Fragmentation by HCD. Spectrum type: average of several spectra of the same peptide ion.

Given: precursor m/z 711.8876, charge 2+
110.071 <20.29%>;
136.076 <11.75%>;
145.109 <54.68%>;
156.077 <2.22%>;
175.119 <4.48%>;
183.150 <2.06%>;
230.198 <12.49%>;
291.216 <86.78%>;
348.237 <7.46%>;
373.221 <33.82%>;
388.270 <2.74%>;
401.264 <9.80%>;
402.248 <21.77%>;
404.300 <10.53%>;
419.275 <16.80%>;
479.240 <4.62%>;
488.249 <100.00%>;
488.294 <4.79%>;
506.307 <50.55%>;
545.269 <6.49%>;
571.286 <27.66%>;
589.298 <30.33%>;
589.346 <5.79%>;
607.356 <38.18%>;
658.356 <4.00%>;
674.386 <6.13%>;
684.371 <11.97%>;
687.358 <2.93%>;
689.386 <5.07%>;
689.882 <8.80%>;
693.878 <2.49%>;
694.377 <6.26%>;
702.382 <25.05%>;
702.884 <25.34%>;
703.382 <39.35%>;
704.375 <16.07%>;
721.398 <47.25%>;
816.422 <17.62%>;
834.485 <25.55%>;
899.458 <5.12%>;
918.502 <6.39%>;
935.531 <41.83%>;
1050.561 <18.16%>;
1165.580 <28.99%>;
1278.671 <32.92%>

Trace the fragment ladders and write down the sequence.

The precursor, m/z 711.8876 with charge state 2+, has neutral mass 1421.761 Da.

y ladder (C-terminus first), start = water + proton (19.018):
y1 291.216: +272.198 = K(+144.10)
y2 419.275: +128.059 = Q
y3 506.307: +87.032 = S
y4 607.356: +101.049 = T
y5 721.398: +114.042 = N
y6 834.485: +113.087 = L/I
y7 935.531: +101.046 = T
y8 1050.561: +115.030 = D
y9 1165.580: +115.019 = D
Step from the last y ion to MH+: 257.19 = L/I with the terminal +144.10

b ladder from the N-terminus, baseline proton = 1.007:
b2 373.221: +372.214 = a gap (could be D + L/I, or E + V, or M + P, after taking off the terminal +144.10, in either order)
b3 488.249: +115.028 = D
b4 589.298: +101.049 = T
b5 702.382: +113.084 = L/I
b6 816.422: +114.040 = N

The peptide assignment is [iTRAQ4plex]-IDDTLNTSQK[iTRAQ4plex], for which the calculated mass is 1421.761 Da. Telling L from I takes more than these masses.

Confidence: 99%
Fragment assignments: 145.11: tag ion, 230.20: a1, 291.22: y1, 373.22: b2, 401.26: y2-H2O, 402.25: y2-NH3, 419.28: y2, 488.25: b3, 488.29: y3-H2O, 506.31: y3, 571.29: b4-H2O, 589.30: b4, 589.35: y4-H2O, 607.36: y4, 674.39: a5, 684.37: b5-H2O, 702.38: b5, 702.88: p-H2O(2+), 703.38: p-NH3(2+), 704.38: y5-NH3, 721.40: y5, 816.42: b6, 834.49: y6, 899.46: b7-H2O, 918.50: y7-NH3, 935.53: y7, 1050.56: y8, 1165.58: y9